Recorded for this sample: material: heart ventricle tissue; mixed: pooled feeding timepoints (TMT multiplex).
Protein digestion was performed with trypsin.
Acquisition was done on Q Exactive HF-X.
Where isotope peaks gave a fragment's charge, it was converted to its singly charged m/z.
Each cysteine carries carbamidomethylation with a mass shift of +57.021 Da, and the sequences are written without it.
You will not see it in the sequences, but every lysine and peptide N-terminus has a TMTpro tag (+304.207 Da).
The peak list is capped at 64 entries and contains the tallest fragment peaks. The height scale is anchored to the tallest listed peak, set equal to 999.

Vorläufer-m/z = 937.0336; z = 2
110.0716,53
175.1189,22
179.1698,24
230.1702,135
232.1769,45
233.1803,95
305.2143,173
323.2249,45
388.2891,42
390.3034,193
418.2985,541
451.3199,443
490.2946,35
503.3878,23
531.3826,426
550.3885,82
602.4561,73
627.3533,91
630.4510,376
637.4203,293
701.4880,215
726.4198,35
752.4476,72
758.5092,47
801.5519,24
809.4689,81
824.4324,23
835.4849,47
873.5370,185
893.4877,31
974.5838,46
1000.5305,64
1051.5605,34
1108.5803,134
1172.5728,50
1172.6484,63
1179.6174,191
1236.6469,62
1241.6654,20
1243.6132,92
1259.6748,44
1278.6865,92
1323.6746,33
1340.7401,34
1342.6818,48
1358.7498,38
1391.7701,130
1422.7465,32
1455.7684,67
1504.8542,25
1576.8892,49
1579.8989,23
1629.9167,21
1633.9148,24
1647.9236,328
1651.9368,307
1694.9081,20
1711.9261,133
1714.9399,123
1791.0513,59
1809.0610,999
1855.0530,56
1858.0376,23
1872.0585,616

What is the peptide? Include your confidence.
* ILVAGDTM(ox)DSVK - 0.99

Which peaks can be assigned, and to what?
cleaved tag	305.21
a1	390.30
b1	418.30
y1	451.32
a2	503.39
b2	531.38
y2	550.39
a3	602.46
b3	630.45
y3	637.42
b4	701.49
y4	752.45
b5	758.51
y5-CH4SO	835.48
b6	873.54
b7	974.58
y6	1000.53
y7-CH4SO	1051.56
y8-CH4SO	1108.58
y8	1172.57
b9-CH4SO	1172.65
y9-CH4SO	1179.62
b9	1236.65
y9	1243.61
b10-CH4SO	1259.67
y10-CH4SO	1278.69
b10	1323.67
y10	1342.68
b11-CH4SO	1358.75
y11-CH4SO	1391.77
b11	1422.75
y11	1455.77

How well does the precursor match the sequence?
Expected m/z 937.0334; deviation +0.2 ppm.

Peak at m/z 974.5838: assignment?
m/z 974.5838 is labelled b7, which refers to the first 7 residues (ILVAGDT), charge 1+.